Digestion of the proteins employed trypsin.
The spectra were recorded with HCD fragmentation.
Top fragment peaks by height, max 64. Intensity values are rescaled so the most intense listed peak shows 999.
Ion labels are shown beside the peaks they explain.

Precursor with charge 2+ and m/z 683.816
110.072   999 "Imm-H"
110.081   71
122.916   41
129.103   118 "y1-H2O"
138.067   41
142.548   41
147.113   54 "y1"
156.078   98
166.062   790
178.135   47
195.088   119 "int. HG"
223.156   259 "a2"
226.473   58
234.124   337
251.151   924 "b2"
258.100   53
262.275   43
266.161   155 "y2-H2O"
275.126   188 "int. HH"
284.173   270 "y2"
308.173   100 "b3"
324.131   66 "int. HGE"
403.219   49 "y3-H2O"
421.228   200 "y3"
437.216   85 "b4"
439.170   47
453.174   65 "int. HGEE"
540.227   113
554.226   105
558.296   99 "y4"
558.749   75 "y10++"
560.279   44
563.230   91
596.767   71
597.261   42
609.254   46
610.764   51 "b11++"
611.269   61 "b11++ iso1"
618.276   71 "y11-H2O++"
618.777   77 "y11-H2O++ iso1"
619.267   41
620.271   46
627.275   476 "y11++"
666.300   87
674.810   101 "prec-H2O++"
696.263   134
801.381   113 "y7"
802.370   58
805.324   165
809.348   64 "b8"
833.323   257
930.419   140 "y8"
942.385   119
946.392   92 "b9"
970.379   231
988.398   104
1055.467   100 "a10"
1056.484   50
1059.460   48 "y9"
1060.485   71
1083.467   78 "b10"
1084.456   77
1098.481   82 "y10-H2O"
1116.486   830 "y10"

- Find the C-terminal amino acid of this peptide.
  K = lysine.

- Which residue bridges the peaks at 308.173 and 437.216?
  The peaks are 129.043 apart, matching glutamate (E) with residue mass 129.043.

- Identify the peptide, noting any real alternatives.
  1. IHGEEGGEHHHK [99%]

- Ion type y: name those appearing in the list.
  y1, y2, y3, y4, y7, y8, y9, y10 and y11.